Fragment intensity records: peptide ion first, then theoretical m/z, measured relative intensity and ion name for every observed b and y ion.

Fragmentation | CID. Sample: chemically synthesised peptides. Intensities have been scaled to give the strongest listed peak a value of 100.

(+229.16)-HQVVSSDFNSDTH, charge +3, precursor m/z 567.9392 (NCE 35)
[230.095,5%] [y4^2]
[248.147,47%] [b2^2]
[257.124,12%] [y2]
[297.682,100%] [b3^2]
[347.216,86%] [b4^2]
[360.651,5%] [y6^2]
[367.229,28%] [b1]
[372.151,5%] [y3]
[390.732,26%] [b5^2]
[418.164,2%] [y7^2]
[434.248,7%] [b6^2]
[459.183,12%] [y4]
[461.680,5%] [y8^2]
[491.761,86%] [b7^2]
[495.288,35%] [b2]
[505.197,16%] [y9^2]
[554.731,21%] [y10^2]
[573.226,5%] [y5]
[594.356,42%] [b3]
[604.265,2%] [y11^2]
[622.317,26%] [b9^2]
[665.833,7%] [b10^2]
[668.294,7%] [y12^2]
[693.424,28%] [b4]
[720.295,40%] [y6]
[723.347,35%] [b11^2]
[773.870,14%] [b12^2]
[780.457,7%] [b5]
[835.322,26%] [y7]
[922.354,28%] [y8]
[982.516,7%] [b7]
[1009.386,74%] [y9]
[1108.454,19%] [y10]

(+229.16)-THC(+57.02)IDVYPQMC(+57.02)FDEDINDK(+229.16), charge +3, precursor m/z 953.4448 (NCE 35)
[331.218,2%] [b1]
[359.718,1%] [y4^2]
[376.276,17%] [y1]
[428.713,14%] [b5^2]
[468.277,2%] [b2]
[478.247,18%] [b6^2]
[491.303,6%] [y2]
[559.779,8%] [b7^2]
[605.346,26%] [y3]
[608.305,2%] [b8^2]
[612.801,1%] [y8^2]
[628.307,3%] [b3]
[672.334,15%] [b9^2]
[692.816,2%] [y9^2]
[718.430,16%] [y4]
[737.855,13%] [b10^2]
[741.392,6%] [b4]
[758.336,6%] [y10^2]
[817.870,7%] [b11^2]
[822.366,2%] [y11^2]
[833.457,16%] [y5]
[856.418,24%] [b5]
[870.892,66%] [y12^2]
[891.404,14%] [b12^2]
[955.487,9%] [b6]
[962.499,10%] [y6]
[1001.958,2%] [y14^2]
[1013.439,21%] [b14^2]
[1059.472,2%] [y15^2]
[1070.952,37%] [b15^2]
[1077.526,17%] [y7]
[1116.014,3%] [y16^2]
[1118.550,100%] [b7]
[1127.495,33%] [b16^2]
[1184.516,8%] [b17^2]
[1215.603,2%] [b8]
[1224.595,15%] [y8]
[1242.029,13%] [b18^2]
[1343.661,6%] [b9]
[1384.625,14%] [y9]
[1474.702,3%] [b10]
[1515.666,7%] [y10]
[1740.777,8%] [y12]

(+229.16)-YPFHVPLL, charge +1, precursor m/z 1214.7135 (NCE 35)
[393.234,3%] [b1]
[637.355,4%] [b3]
[774.414,45%] [b4]
[822.487,7%] [y7]
[873.482,100%] [b5]
[970.535,2%] [b6]
[1083.619,8%] [b7]

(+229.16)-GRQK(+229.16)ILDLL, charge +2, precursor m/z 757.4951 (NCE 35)
[443.293,1%] [b2]
[464.808,1%] [b4^2]
[472.323,35%] [y6^2]
[521.350,3%] [b5^2]
[577.892,6%] [b6^2]
[586.381,4%] [y5]
[614.403,2%] [y8^2]
[635.406,100%] [b7^2]
[691.948,11%] [b8^2]

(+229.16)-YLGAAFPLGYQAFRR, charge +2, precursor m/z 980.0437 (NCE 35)
[393.234,42%] [b1]
[478.288,8%] [y3]
[505.780,5%] [y8^2]
[506.318,37%] [b2]
[549.326,5%] [y4]
[563.339,37%] [b3]
[627.841,8%] [y10^2]
[634.376,58%] [b4]
[663.359,3%] [y11^2]
[677.384,11%] [y5]
[698.878,5%] [y12^2]
[705.413,87%] [b5]
[727.389,8%] [y13^2]
[783.931,13%] [y14^2]
[840.448,5%] [y6]
[852.482,100%] [b6]
[892.988,79%] [b14^2]
[897.469,11%] [y7]
[1062.619,16%] [b8]
[1107.606,26%] [y9]
[1119.640,11%] [b9]
[1254.674,18%] [y10]
[1282.703,13%] [b10]
[1325.711,11%] [y11]
[1396.748,5%] [y12]
[1410.762,26%] [b11]
[1453.770,13%] [y13]
[1481.799,8%] [b12]
[1566.854,8%] [y14]
[1628.867,8%] [b13]
[1784.969,97%] [b14]

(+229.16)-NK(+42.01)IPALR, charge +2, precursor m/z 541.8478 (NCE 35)
[175.119,15%] [y1]
[228.650,2%] [y4^2]
[288.203,2%] [y2]
[344.213,9%] [b1]
[359.240,2%] [y3]
[362.731,5%] [b4^2]
[398.250,2%] [b5^2]
[456.293,31%] [y4]
[514.319,45%] [b2]
[569.377,14%] [y5]
[627.403,100%] [b3]
[724.456,2%] [b4]
[739.482,20%] [y6]
[795.493,39%] [b5]
[908.577,33%] [b6]

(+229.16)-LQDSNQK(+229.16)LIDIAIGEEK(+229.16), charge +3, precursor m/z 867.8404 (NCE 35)
[343.254,2%] [b1]
[376.276,9%] [y1]
[471.313,2%] [b2]
[505.318,6%] [y2]
[586.340,17%] [b3]
[634.361,3%] [y3]
[636.869,14%] [b7^2]
[673.372,1%] [b4]
[691.382,24%] [y4]
[693.411,16%] [b8^2]
[749.953,16%] [b9^2]
[787.415,2%] [b5]
[804.466,14%] [y5]
[807.467,100%] [b10^2]
[844.024,7%] [y11^2]
[875.504,8%] [y6]
[899.527,33%] [b12^2]
[915.473,1%] [b6]
[956.069,19%] [b13^2]
[965.075,1%] [y13^2]
[984.580,6%] [b14^2]
[988.588,24%] [y7]
[1008.591,25%] [y14^2]
[1049.101,3%] [b15^2]
[1066.104,1%] [y15^2]
[1103.615,8%] [y8]
[1113.623,6%] [b16^2]
[1130.133,2%] [y16^2]
[1216.699,3%] [y9]
[1272.731,1%] [b7]
[1329.783,2%] [y10]

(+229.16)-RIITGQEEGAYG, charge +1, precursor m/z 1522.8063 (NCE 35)
[499.355,2%] [b2]
[612.439,3%] [b3]
[713.487,2%] [b4]
[753.305,8%] [y7]
[770.509,14%] [b5]
[898.567,15%] [b6]
[1027.610,67%] [b7]
[1156.652,100%] [b8]
[1213.674,8%] [b9]
[1284.711,10%] [b10]
[1447.774,28%] [b11]